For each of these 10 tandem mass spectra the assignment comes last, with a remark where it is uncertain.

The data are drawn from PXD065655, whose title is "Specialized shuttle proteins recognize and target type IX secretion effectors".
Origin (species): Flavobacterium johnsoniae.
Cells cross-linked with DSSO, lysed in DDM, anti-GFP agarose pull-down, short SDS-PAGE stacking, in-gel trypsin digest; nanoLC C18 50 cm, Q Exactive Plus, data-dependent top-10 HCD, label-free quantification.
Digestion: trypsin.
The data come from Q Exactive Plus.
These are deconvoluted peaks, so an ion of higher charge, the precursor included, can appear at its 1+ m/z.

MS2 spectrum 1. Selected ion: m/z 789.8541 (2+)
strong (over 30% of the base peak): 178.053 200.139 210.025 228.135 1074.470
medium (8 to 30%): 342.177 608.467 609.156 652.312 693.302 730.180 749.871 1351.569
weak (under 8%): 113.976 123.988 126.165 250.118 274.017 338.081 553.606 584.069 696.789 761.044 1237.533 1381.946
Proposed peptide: NINYPNDSED[+57.0215]NVK
Posterior probability: 15%
Alternative assignments: NINYPND[+57.0215]SEDNVK - 15%; NINYPNDSE[+57.0215]DNVK - 10%; none of these - 60%
The doubt is over which residue is modified.
Fragment matches for the leading candidate:
y9 1074.470
a2 200.139
b2 228.135
b3 342.177
y11 1351.569
y10 1237.533

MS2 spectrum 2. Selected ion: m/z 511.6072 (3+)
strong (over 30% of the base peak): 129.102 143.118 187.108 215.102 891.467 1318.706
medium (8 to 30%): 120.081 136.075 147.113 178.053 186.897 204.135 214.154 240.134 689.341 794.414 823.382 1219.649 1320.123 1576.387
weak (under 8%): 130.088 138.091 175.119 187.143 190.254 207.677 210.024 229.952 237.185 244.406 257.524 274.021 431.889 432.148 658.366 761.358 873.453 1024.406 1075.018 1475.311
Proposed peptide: DVVAEKPAEPVH[+57.0215]GK
Posterior probability: 25%
Alternative assignments: DVVAEKPAE[+57.0215]PVHGK - 15%; none of these - 60%
The doubt is over which residue is modified.
Fragment matches for the leading candidate:
a2 187.108
y1-H2O 129.102
y8 891.467
y12 1318.706
b2 215.102
y11 1219.649
y1 147.113
y7 794.414
y2 204.135
y1-NH3 130.088
y8-H2O 873.453

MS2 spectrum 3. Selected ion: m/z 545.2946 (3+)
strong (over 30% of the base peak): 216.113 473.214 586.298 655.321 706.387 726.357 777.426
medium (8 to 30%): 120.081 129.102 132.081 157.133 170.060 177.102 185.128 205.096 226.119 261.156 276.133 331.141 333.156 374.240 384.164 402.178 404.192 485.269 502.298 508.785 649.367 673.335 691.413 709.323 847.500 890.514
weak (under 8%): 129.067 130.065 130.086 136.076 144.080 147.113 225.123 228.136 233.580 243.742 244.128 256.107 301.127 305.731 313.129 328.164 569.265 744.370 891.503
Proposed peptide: [+57.0215]-WSAALSALAGFQINK
Posterior probability: 75%
Alternative assignments: none of these - 25%
Fragment matches:
y6 706.387
y7 777.426
b4 473.214
b7-H2O 726.357
b6-H2O 655.321
a1 216.113
b5 586.298
imm. F 120.081
GFQ internal 333.156
y2 261.156
y3 374.240
y5 649.367
y1-H2O 129.102
b3-H2O 384.164
GF-CO internal 177.102
b3 402.178
AL-CO internal 157.133
AL internal 185.128
b2 331.141
b6 673.335
y4-NH3 485.269
GF internal 205.096
FQ internal 276.133
y4 502.298
y8 890.514
AGFQ internal 404.192
b2-H2O 313.129
b7 744.370
y2-NH3 244.128
y1 147.113
y1-NH3 130.086
AG internal 129.067
IN internal 228.136

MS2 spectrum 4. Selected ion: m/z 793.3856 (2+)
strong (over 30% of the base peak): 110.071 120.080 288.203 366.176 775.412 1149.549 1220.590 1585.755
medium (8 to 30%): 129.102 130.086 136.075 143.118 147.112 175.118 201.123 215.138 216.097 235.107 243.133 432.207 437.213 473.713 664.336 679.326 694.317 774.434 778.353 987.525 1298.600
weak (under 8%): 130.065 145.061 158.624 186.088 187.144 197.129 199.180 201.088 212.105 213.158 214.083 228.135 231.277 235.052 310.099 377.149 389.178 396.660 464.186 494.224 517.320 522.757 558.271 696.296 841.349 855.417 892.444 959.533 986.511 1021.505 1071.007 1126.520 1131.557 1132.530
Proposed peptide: [+27.9949]-SLHAQEIDFNDIR
Posterior probability: 45%
Alternative assignments: S[+27.9949]LHAQEIDFNDIR - 40%; none of these - 15%
The doubt is over which residue is modified.
Fragment matches for the leading candidate:
precursor 1585.755
imm. H 110.071
y10 1220.590
b3 366.176
y2 288.203
y9 1149.549
imm. F 120.080
b4 437.213
y11^2 679.326
y5 664.336
EI-CO internal 215.138
y1 175.118
a2 201.123
EI internal 243.133
b6 694.317
y9-NH3 1132.530
y7 892.444

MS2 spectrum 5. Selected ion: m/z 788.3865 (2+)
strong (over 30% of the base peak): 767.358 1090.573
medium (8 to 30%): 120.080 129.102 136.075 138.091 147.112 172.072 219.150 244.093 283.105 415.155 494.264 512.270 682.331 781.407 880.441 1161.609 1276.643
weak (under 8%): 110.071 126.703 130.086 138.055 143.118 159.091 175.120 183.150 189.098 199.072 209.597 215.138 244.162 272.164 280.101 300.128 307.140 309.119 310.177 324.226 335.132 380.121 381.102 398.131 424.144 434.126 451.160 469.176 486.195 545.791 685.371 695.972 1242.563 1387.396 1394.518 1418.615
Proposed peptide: NGQDAPLIADD[+57.0215]VYK
Posterior probability: 35%
Alternative assignments: NGQDAPLIAD[+57.0215]DVYK - 35%; none of these - 30%
The doubt is over which residue is modified.
Fragment matches for the leading candidate:
y9 1090.573
y6 767.358
b9 880.441
y1 147.112
y1-H2O 129.102
imm. Y 136.075
y11 1276.643
b3-NH3 283.105
y10 1161.609
b2 172.072
QD internal 244.093
b4 415.155
y1-NH3 130.086
PLI internal 324.226
b3 300.128
b4-NH3 398.131
y9^2 545.791
b5 486.195
y2 310.177
b5-NH3 469.176

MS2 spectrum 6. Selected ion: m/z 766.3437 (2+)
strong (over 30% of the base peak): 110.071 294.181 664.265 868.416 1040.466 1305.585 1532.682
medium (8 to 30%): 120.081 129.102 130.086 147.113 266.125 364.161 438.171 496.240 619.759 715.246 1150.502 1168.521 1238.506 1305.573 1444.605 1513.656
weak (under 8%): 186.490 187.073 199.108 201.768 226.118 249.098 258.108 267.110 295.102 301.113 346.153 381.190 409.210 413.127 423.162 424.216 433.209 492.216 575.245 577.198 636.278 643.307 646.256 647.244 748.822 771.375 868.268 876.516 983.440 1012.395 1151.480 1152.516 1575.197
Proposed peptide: PEHQGDPQFSDFK
Posterior probability: 99%
Alternative assignments: none
Modifications: none
Molecular formula: C68H94N18O23
Explained intensity: 75%
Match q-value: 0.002
Residues whose order the peaks leave open: P1-E2
Fragment matches:
y7 868.416
y11 1305.585
b6 664.265
y2 294.181
imm. H 110.071
y9 1040.466
y1-H2O 129.102
HQGD internal 438.171
b3 364.161
imm. F 120.081
y1 147.113
y10 1168.521
b11 1238.506
y4 496.240
y1-NH3 130.086
HQ internal 266.125
y10-H2O 1150.502
b11^2 619.759
b4 492.216
y5 643.307
b6-NH3 647.244
EH-H2O internal 249.098
y3 409.210
PQFSD internal 575.245
b3-H2O 346.153
EH internal 267.110
PQ internal 226.118
a2 199.108
QGD internal 301.113
y8 983.440
y6 771.375
b6-H2O 646.256

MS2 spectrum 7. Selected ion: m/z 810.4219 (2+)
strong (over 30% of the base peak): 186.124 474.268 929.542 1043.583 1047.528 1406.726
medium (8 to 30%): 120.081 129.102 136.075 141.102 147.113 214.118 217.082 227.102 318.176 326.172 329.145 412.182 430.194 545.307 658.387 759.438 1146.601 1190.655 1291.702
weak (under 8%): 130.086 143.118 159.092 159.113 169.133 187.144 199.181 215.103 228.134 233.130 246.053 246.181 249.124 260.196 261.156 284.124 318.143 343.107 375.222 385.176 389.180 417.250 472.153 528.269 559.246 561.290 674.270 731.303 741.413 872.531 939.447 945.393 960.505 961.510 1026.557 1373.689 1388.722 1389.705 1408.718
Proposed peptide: [+57.0215]-GVDTFNGLTLAGVGNK
Posterior probability: 35%
Alternative assignments: none of these - 65%
Fragment matches:
a2 186.124
y10 929.542
y14 1406.726
y11 1043.583
y5 474.268
y8 759.438
b2 214.118
y6 545.307
y3 318.176
b3 329.145
y1-H2O 129.102
y12 1190.655
b4-H2O 412.182
y1 147.113
y13 1291.702
b4 430.194
y7 658.387
imm. F 120.081
DT internal 217.082
y2 261.156
b5-H2O 559.246
b7-NH3 731.303
y1-NH3 130.086
y11-NH3 1026.557
y14-NH3 1389.705
y14-H2O 1388.722
TF internal 249.124
AGV internal 228.134
y9 872.531
y4 417.250
VD internal 215.103
b6-NH3 674.270

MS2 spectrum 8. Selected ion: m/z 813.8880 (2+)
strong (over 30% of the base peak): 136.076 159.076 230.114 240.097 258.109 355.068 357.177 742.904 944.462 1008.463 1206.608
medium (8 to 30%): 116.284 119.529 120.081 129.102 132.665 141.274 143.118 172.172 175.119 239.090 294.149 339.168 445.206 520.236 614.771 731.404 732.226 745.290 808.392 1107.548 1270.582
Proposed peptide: E[+57.0215]AVYVAENASLEM[+15.9949]K
Posterior probability: 25%
Alternative assignments: [+57.0215]-EAVYVAENASLEM[+15.9949]K - 15%; none of these - 60%
The doubt is over which residue is modified.
Fragment matches for the leading candidate:
imm. Y 136.076
y9 1008.463
b2 258.109
a1 159.076
b3 357.177
b2-H2O 240.097
a2 230.114
y11-CH4SO 1206.608
b3-H2O 339.168
y1-H2O 129.102
y11 1270.582
y7 808.392
y10 1107.548
b4 520.236
y2 294.149

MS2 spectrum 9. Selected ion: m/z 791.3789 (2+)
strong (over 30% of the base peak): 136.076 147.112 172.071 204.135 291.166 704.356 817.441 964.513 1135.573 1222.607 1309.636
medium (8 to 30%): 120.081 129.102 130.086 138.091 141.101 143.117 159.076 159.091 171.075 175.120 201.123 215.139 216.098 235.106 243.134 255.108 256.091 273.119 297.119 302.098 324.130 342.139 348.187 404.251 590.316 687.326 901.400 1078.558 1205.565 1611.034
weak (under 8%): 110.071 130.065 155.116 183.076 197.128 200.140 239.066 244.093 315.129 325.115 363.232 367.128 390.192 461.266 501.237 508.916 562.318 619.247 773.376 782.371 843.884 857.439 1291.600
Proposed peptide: NGTSSGNFLNE[+57.0215]LSGK
Posterior probability: 75%
Alternative assignments: none of these - 25%
Fragment matches:
y12 1309.636
y6 704.356
y7 817.441
y3 291.166
y11 1222.607
y10 1135.573
y8 964.513
y2 204.135
y1 147.112
b2 172.071
y5 590.316
y4 404.251
y1-H2O 129.102
b4-H2O 342.139
GT internal 159.076
b3-H2O 255.108
imm. F 120.081
b3 273.119
b3-NH3 256.091
y1-NH3 130.086
y6-NH3 687.326
y11-NH3 1205.565
LS internal 201.123
y9 1078.558
b12 1291.600
precursor-H2O^2 782.371

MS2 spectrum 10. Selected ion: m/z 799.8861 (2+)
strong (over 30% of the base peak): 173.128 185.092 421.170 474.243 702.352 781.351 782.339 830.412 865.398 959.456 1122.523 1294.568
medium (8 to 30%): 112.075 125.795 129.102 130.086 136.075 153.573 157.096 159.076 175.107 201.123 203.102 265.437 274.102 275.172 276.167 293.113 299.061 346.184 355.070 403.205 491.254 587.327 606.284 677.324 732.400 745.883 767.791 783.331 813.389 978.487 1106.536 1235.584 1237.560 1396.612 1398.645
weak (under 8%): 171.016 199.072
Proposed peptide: TVYEQISTAN[+0.9840]TNTR
Posterior probability: 90%
Alternative assignments: TVYEQISTANTN[+0.9840]TR - 10%
The doubt is over which residue is modified.
Modifications: deamidation on N10
Molecular formula: C66H107N19O27
Explained intensity: 31%
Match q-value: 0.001
Residues whose order the peaks leave open: T1-V2, S7-T8, T11-N12, T13-R14
Fragment matches for the leading candidate:
y8 865.398
YEQ internal 421.170
a2 173.128
y5 606.284
y9 978.487
b2 201.123
y10 1106.536
imm. Y 136.075
y2 276.167
y6 677.324
y4 491.254
y11 1235.584
y12 1398.645